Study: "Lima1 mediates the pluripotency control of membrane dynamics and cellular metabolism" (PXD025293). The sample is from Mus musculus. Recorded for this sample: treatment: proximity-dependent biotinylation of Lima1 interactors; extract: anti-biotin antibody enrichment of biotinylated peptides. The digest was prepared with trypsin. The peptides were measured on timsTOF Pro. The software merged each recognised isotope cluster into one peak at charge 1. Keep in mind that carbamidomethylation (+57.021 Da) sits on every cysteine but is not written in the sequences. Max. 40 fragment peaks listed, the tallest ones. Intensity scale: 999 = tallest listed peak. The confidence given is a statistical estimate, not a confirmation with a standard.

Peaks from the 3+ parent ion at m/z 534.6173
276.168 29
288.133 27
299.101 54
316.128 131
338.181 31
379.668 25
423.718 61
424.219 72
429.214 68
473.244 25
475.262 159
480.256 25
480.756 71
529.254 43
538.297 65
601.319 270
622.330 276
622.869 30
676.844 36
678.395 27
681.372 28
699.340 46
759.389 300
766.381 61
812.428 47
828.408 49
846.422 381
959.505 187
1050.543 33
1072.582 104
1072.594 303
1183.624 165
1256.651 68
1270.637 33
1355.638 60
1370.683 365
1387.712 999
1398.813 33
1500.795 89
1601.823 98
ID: TLWELLSHFAQTR (almost certain)
Modifications: none
Theoretical neutral mass: 1600.8362 Da
Precursor mass error: -3.8 ppm
Explained intensity: 79%
Backbone bonds with an ion: 10 of 12
Measured neutral mass: 1600.830 Da
Peak identities:
mz,ion
276.168,y2
288.133,int WE-28
316.128,int WE
338.181,int LSH
423.718,y7^2+
429.214,int LWE
475.262,y4
480.256,y8^2+
601.319,y10^2+
622.330,y5
759.389,y6
828.408,y7-18
846.422,y7
959.505,y8
1072.594,y9
1183.624,y10-18
1370.683,y11-17
1387.712,y11
1500.795,y12